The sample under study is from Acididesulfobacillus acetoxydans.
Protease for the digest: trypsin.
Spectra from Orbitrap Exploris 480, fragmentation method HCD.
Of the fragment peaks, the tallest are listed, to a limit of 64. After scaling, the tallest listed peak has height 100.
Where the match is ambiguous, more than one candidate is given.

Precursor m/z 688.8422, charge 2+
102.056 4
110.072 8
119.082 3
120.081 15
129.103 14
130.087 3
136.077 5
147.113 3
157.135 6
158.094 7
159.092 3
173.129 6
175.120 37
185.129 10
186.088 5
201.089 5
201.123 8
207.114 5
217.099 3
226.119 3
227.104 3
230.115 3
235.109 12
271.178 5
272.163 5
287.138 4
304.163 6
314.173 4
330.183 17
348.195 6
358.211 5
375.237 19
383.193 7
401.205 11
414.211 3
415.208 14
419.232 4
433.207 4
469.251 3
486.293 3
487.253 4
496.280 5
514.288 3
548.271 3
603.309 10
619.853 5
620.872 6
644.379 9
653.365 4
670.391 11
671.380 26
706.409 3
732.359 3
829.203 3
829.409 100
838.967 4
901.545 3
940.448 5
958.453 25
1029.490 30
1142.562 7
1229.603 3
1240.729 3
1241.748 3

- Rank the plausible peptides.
  FSLAEPEGIEER
Confidence in the match: 99%

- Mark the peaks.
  {"829.409": "y7", "175.120": "y1", "1029.490": "y9", "958.453": "y8", "330.183": "b3-18", "120.081": "imm. F", "415.208": "y7^2+", "235.109": "b2", "401.205": "internal SLAE", "185.129": "internal LA", "603.309": "y5", "201.123": "internal SL", "1142.562": "y10", "158.094": "y1-17", "157.135": "internal LA-28", "173.129": "internal SL-28", "348.195": "b3", "304.163": "y2", "207.114": "a2", "940.448": "y8-18", "201.089": "internal AE", "272.163": "internal SLA", "419.232": "b4", "314.173": "internal LAE", "433.207": "y3", "102.056": "imm. E", "287.138": "y2-17", "1229.603": "y11", "217.099": "b2-18", "732.359": "y6", "548.271": "b5", "227.104": "internal EP"}

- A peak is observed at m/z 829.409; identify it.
  m/z 829.409 is y7: the last 7 residues (PEGIEER), charge 1+.

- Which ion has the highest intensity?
  You are looking at y7 at m/z 829.409, which corresponds to the last 7 residues (PEGIEER), charge 1+.

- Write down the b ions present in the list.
  b2, b3, b4 and b5.